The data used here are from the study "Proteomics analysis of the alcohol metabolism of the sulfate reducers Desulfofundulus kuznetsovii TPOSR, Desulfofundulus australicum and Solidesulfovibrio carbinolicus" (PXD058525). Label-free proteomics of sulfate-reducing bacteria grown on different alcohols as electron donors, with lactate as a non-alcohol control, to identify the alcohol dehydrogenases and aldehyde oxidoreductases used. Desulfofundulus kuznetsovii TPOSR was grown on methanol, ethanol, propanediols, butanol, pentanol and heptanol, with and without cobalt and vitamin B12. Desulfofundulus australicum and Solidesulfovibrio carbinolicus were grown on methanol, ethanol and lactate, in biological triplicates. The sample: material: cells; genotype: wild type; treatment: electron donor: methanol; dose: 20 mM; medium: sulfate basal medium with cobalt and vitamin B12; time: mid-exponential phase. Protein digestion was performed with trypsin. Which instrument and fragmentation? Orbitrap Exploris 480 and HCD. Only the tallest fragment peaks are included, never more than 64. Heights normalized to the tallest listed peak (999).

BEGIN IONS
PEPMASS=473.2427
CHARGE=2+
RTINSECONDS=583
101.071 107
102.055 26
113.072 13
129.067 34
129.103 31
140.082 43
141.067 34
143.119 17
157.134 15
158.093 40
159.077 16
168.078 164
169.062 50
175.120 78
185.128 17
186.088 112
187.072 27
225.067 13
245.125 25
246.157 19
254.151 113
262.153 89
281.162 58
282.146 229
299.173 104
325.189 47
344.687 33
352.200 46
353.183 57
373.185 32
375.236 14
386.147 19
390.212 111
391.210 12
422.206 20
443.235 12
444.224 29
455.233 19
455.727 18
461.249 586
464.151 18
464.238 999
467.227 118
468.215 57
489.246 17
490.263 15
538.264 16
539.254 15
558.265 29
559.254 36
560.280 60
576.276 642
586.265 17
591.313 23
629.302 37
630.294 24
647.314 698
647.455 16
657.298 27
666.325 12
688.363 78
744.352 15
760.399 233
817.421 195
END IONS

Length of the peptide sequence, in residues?
Residues: 9.

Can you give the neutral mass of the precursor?
The calculation (m/z − 1.00728) × 2 returns 944.471 Da.

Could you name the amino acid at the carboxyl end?
Arginine, i.e. R.

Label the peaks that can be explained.
464.238 [prec-H2O++] | 647.314 [y6] | 576.276 [y5] | 461.249 [y4] | 760.399 [y7] | 282.146 [b3-NH3] | 817.421 [y8] | 168.078 [b2-H2O] | 467.227 [b5-H2O] | 186.088 [b2] | 390.212 [y3] | 101.071 [a1] | 299.173 [b3] | 262.153 [y2] | 175.120 [y1] | 281.162 [b3-H2O] | 353.183 [b4-NH3] | 468.215 [b5-NH3] | 169.062 [b2-NH3] | 352.200 [b4-H2O] | 158.093 [a2] | 629.302 [y6-H2O] | 559.254 [y5-NH3] | 373.185 [y3-NH3] | 558.265 [y5-H2O] | 444.224 [y4-NH3] | 187.072 [int(AD)] | 245.125 [y2-NH3] | 630.294 [y6-NH3] | 185.128 [int(LA)] | 159.077 [int(AD-CO)] | 538.264 [b6-H2O] | 157.134 [int(LA-CO)] | 539.254 [b6-NH3] | 443.235 [y4-H2O] | 666.325 [b7-H2O]

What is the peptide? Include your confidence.
QGLADAQSR, 0.99

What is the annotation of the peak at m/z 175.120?
At m/z 175.120 the ion is y1, which denotes the last residue (R), charge 1+.

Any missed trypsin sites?
No missed cleavages.

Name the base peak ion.
m/z 464.238 is identified as prec-H2O++, representing the whole peptide after loss of water.